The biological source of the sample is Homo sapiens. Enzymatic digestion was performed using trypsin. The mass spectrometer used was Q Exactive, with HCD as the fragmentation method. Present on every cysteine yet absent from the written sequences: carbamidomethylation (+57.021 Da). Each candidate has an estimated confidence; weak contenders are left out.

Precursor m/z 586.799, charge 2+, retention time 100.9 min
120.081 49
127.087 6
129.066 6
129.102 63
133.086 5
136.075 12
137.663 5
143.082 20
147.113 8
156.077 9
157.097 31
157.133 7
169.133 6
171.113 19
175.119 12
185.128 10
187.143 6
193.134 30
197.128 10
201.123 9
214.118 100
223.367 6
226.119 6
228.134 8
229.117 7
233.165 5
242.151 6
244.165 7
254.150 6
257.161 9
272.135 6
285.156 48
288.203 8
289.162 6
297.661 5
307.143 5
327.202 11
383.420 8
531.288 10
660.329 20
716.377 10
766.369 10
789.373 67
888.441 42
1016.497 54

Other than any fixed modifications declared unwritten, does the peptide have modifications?
Yes, record carbamylation on the N-terminus.

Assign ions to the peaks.
175.119: y1 +R
289.162: y2 +N
531.288: y4 +EL
660.329: y5 +E
789.373: y6 +E
888.441: y7 +V
1016.497: y9 +GA
157.097: b1 +[+43.0058]-I
214.118: b2 +G
285.156: b3 +A
272.135: y2-NH3
129.102: a1
257.161: a3
129.066: internal GA
171.113: internal AV
201.123: internal VE-CO
228.134: internal LN
229.117: internal VE

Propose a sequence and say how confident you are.
[+43.0058]-IGAVEEELNR
Probability: 85%
Alternatives: other (confidence 15%)

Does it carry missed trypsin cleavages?
No missed cleavages.

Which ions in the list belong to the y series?
y1, y2, y4, y5, y6, y7 and y9.

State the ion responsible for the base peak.
At m/z 214.118: b2, corresponding to the first 2 residues (IG), charge 1+.